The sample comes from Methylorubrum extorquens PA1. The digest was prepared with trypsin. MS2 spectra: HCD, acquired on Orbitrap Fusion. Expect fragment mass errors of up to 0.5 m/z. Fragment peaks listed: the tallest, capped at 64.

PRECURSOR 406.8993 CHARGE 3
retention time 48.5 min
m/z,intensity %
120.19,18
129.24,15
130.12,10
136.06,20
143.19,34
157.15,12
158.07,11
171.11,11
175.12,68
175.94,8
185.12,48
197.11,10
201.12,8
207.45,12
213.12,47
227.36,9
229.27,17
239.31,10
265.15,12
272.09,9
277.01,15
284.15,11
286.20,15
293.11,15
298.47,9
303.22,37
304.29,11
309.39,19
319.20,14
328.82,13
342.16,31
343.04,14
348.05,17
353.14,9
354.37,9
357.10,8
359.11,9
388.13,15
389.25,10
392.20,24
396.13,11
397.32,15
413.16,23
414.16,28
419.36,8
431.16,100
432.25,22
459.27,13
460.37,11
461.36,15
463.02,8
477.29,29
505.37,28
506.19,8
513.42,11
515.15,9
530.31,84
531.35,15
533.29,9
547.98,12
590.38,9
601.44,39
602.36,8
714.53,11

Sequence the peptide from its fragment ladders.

The neutral mass is 1217.676 Da for the 3+ precursor at m/z 406.8993.

y series, read from the C-terminus, beginning at water plus a proton (19.018):
y1 175.12: +156.10 = R
y2 303.22: +128.10 = K/Q
y3 431.16: +127.94 = K/Q
y4 530.31: +99.15 = V
y5 601.44: +71.13 = A
What remains between the final y ion and the whole peptide (MH+)? 617.24 = a gap, left open

The b-ion series, read from the N-terminus, with a start of 1.007 (one proton):
b2 213.12: +212.11 = a gap consistent with D + P, or L/I + V
b3 342.16: +129.04 = E
b4 505.37: +163.21 = Y

b 505.37 plus y 601.44 differs from the neutral mass plus two protons by 112.88 = L/I

These singly charged ions give only part of the sequence: [gap 212.11]EYLAV(K/Q)(K/Q)R. I and L are not distinguished.

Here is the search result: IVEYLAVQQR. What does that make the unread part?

The gap of 212.11 is IV, calculated 212.152.
The peptide's calculated mass is 1217.677 Da.

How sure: 0.99
Ions assigned: 136.06 Imm-Y, 157.15 y1-H2O, 175.12 y1, 185.12 a2, 213.12 b2, 286.20 y2-NH3, 303.22 y2, 342.16 b3, 431.16 y3, 432.25 y3 13C, 477.29 a4, 505.37 b4, 506.19 b4 13C, 530.31 y4, 531.35 y4 13C, 601.44 y5, 602.36 y5 13C